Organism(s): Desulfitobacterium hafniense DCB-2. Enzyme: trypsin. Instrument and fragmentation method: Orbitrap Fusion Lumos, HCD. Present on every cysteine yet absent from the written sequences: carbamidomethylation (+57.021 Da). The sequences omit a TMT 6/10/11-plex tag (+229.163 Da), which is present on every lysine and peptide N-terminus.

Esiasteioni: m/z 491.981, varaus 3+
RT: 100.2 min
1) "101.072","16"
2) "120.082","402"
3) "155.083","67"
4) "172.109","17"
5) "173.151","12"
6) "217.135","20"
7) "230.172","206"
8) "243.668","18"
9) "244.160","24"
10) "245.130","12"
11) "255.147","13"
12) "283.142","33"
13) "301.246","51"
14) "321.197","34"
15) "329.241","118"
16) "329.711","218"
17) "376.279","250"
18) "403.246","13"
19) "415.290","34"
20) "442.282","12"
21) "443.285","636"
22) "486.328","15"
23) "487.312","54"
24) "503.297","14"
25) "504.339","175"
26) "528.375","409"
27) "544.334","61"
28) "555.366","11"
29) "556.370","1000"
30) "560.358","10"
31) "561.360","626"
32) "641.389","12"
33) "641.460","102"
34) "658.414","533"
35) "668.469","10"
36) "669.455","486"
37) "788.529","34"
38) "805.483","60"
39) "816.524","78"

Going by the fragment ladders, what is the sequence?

Precursor: m/z 491.981; charge: 3+; neutral mass: 1472.921 Da.

y ladder, starting at 19.018 for water plus a proton, read from the C-terminus:
y1 376.279: +357.261 = K(+229.16)
y2 504.339: +128.060 = Q
y3 561.360: +57.021 = G
y4 658.414: +97.054 = P
y5 805.483: +147.069 = F
Gap from the last y ion to MH+: 668.45 = an unresolved gap

From a start of one proton (1.007), the b ions read from the N-terminal end:
b1 329.241: +328.234 = V with the terminal +229.16
b2 443.285: +114.044 = N
b3 556.370: +113.085 = L/I
b4 669.455: +113.085 = L/I
b5 816.524: +147.069 = F

We match the spectrum to VNLIFPGQK, calculated mass 1472.912 Da. Telling L from I takes more than these masses.

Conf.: near certain, 99%
Interpreted peaks:
m/z 556.37: b3
m/z 443.29: b2
m/z 561.36: y3
m/z 658.41: y4
m/z 669.46: b4
m/z 528.38: a3
m/z 120.08: immonium F
m/z 376.28: y1
m/z 329.71: y4^2
m/z 230.17: tag ion
m/z 504.34: y2
m/z 329.24: b1
m/z 641.46: a4
m/z 816.52: b5
m/z 155.08: int PG
m/z 544.33: y3-NH3
m/z 805.48: y5
m/z 487.31: y2-NH3
m/z 301.25: a1
m/z 321.20: y4-NH3^2
m/z 415.29: a2
m/z 788.53: a5
m/z 283.14: int PGQ
m/z 244.16: y2-NH3^2
m/z 217.14: int FP-CO
m/z 101.07: immonium Q
m/z 486.33: y2-H2O
m/z 403.25: y5^2
m/z 641.39: y4-NH3
m/z 245.13: int FP